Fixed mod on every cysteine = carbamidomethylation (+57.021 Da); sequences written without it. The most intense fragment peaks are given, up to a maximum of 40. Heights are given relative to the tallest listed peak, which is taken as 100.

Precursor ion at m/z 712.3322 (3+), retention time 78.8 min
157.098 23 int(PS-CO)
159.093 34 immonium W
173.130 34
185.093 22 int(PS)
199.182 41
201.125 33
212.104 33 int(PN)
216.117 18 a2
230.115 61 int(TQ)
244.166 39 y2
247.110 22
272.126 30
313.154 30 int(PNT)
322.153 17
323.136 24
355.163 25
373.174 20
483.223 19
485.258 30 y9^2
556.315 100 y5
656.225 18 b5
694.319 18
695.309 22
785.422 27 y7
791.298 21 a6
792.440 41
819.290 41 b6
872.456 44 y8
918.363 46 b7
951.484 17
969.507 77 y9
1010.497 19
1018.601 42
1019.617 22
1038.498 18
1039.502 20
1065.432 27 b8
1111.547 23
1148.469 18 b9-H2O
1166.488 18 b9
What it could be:
1. GWCDHYVFTPSTQPNTPK [0.99]
Modified residues: only the fixed ones | Elemental formula: C96H135N25O29S | Precursor mass error: +7.9 ppm | Matched intensity: 59% | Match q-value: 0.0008 | Source protein: Prostaglandin reductase 1 (778466, Q1HPR4) | Observed mass: 2133.975 Da | Order not shown by the fragments: G1-H5, T12-Q13, P14-T16, P17-K18

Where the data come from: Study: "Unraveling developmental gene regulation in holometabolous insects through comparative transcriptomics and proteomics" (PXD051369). Taxon: Bombyx mori. Cleaved with trypsin. Instrument: Orbitrap Exploris 480; fragmentation: HCD.